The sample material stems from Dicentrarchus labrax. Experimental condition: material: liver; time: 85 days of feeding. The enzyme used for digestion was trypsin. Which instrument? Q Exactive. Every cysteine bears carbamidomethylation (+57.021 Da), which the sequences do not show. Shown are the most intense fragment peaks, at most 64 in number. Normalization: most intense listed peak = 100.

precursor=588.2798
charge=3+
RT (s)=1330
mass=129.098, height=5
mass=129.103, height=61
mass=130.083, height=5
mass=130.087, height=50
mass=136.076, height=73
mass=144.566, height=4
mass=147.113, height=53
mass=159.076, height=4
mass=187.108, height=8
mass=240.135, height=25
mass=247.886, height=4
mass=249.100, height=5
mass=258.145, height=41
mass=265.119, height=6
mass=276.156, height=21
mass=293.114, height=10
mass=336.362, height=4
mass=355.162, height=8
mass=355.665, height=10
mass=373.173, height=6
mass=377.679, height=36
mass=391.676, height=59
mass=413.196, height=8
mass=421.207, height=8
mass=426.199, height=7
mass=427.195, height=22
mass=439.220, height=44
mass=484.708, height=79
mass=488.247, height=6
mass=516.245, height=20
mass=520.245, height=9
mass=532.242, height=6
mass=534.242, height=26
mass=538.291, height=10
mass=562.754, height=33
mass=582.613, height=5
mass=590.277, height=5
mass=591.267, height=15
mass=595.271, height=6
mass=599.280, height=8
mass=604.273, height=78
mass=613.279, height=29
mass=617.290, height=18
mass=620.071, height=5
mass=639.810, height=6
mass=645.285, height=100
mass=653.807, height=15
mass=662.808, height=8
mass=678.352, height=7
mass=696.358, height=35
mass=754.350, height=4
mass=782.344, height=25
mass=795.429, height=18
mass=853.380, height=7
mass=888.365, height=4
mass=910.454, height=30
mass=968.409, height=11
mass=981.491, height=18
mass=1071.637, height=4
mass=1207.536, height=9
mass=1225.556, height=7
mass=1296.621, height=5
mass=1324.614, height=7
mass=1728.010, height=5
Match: TREEEHADVGTVYEK (confident, 99%)
Modifications: none
Calculated monoisotopic mass: 1761.8170 Da
Precursor mass error: +0.3 ppm
Cleavages seen: 11 of 14
Observed mass: 1761.818 Da
Residues whose order the peaks leave open: T1-E4
Fragment ions:
147.11: y1
276.16: y2
439.22: y3
538.29: y4
696.36: y6
795.43: y7
910.45: y8
981.49: y9
516.25: b4
645.29: b5
782.34: b6
391.68: b6²⁺
853.38: b7
427.20: b7²⁺
968.41: b8
484.71: b8²⁺
534.24: b9²⁺
562.75: b10²⁺
1225.56: b11
613.28: b11²⁺
1324.61: b12
662.81: b12²⁺
129.10: y1-H2O
130.09: y1-NH3
258.15: y2-H2O
421.21: y3-H2O
678.35: y6-H2O
1207.54: b11-H2O
604.27: b11-H2O²⁺
653.81: b12-H2O²⁺
488.25: a4
617.29: a5
754.35: a6
1296.62: a12
159.08: int(GT)
265.12: int(YE-CO)
293.11: int(YE)
373.17: int(DVGT)
136.08: immonium Y